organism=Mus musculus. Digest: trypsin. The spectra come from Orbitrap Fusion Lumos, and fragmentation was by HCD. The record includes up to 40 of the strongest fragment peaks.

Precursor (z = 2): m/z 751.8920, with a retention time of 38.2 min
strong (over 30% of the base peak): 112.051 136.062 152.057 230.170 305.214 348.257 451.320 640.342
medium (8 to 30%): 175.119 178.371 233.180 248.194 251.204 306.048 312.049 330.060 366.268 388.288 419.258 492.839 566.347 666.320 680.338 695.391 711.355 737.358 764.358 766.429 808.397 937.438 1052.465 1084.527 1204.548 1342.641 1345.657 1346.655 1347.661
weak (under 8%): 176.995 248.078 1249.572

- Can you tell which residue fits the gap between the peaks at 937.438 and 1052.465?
  Observed 115.027, residue mass 115.027, matched to aspartate (D).

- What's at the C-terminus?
  Lysine, i.e. K.

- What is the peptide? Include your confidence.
  [+304.2071]-NSC[+57.0215]AAEDK[+304.2071] (confident)

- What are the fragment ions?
  y1 451.320
y2 566.347
y3 695.391
y4 766.429
y7 1084.527
b1 419.258
b3 666.320
b4 737.358
b5 808.397
b6 937.438
b7 1052.465
intact tag 305.214

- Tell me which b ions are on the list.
  b1, b3, b4, b5, b6 and b7.

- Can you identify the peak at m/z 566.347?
  The peak at m/z 566.347 comes from y2, that is, the last 2 residues (DK), charge 1+.